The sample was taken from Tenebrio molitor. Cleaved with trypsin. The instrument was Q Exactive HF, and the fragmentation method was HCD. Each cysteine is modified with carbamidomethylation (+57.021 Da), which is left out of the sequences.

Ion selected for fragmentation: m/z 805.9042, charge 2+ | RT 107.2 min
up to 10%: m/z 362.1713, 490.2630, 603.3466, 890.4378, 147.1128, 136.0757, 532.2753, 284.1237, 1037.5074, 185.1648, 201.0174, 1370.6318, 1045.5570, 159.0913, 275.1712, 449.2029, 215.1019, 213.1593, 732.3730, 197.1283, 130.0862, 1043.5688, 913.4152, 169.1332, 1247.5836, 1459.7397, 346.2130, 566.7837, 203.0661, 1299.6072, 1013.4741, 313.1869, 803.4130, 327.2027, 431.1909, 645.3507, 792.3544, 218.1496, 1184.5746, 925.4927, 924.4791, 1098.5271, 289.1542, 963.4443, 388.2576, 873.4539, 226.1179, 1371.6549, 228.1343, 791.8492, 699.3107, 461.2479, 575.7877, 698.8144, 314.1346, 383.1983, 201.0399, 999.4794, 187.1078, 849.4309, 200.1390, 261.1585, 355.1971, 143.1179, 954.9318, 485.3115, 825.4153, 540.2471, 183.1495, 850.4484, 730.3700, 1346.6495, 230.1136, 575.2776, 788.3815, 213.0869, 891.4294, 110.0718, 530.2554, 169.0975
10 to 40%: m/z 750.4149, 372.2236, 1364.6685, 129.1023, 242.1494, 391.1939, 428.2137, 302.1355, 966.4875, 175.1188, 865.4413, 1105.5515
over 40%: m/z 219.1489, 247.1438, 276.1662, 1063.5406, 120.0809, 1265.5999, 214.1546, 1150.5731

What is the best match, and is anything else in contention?
VFVDSPTDFLVDTR, 99%

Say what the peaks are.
[(120.0809, "imm(F)"), (175.1188, "y1"), (185.1648, "internal-LV-CO"), (187.1078, "internal-VD-CO"), (203.0661, "internal-DS"), (213.1593, "internal-LV"), (215.1019, "internal-VD"), (219.1489, "a2"), (247.1438, "b2"), (261.1585, "internal-FL"), (276.1662, "y2"), (284.1237, "internal-VDS-H2O"), (302.1355, "internal-VDS"), (314.1346, "internal-PTD"), (346.2130, "b3"), (362.1713, "internal-FVD"), (391.1939, "y3"), (449.2029, "internal-FVDS"), (490.2630, "y4"), (530.2554, "b5-H2O"), (532.2753, "y9²⁺"), (566.7837, "y10-H2O²⁺"), (575.7877, "y10²⁺"), (603.3466, "y5"), (750.4149, "y6"), (865.4413, "y7"), (966.4875, "y8"), (1063.5406, "y9"), (1150.5731, "y10"), (1247.5836, "y11-H2O"), (1265.5999, "y11"), (1346.6495, "y12-H2O"), (1364.6685, "y12")]

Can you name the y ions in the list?
y1, y2, y3, y4, y5, y6, y7, y8, y9, y10, y11 and y12.